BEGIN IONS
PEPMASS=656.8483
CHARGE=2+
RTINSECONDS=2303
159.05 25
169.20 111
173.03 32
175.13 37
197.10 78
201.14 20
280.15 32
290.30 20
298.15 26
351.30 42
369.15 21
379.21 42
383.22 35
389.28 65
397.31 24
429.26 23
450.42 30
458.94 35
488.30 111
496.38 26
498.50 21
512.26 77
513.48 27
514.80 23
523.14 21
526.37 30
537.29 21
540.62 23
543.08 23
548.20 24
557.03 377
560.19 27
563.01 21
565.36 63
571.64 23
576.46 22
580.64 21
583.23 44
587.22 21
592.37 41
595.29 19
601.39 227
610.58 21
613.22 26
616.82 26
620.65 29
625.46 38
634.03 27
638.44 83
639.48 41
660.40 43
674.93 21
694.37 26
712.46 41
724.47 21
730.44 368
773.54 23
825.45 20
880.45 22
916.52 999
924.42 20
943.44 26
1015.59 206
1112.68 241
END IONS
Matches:
#1 EAPVWELVVDR, 0.99
Monoisotopic mass: 1311.6823 Da
Precursor mass error: -0.2 ppm
Explained intensity: 70%
Bonds covered: 10 of 10
Precursor neutral mass: 1311.682 Da
Order not shown by the fragments: none
Peak annotations: 159.05 [imm. W], 173.03 [a2], 175.13 [y1], 201.14 [b2], 280.15 [b3-H2O], 290.30 [y2], 298.15 [b3], 369.15 [a4], 379.21 [b4-H2O], 389.28 [y3], 397.31 [b4], 488.30 [y4], 557.03 [y9(2+)], 565.36 [b5-H2O], 583.23 [b5], 592.37 [y10(2+)], 601.39 [y5], 694.37 [b6-H2O], 730.44 [y6], 825.45 [b7], 916.52 [y7], 924.42 [b8], 1015.59 [y8], 1112.68 [y9]

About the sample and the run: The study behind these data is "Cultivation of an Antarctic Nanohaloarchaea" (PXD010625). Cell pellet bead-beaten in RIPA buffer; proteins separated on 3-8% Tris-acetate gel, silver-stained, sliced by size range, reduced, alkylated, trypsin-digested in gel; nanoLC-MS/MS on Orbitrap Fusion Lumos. The sample: run type: fraction series; organism: Candidatus Nanohaloarchaeum antarcticus with Halorubrum lacusprofundi (enrichment co-culture); material: cells (whole cell protein extract); extract: SDS-PAGE gel slice, in-gel trypsin digest; fraction: gel slice 95-175 kDa. Digest: trypsin. Spectrometer: Orbitrap Fusion Lumos. Expect fragment mass errors of up to 0.5 m/z.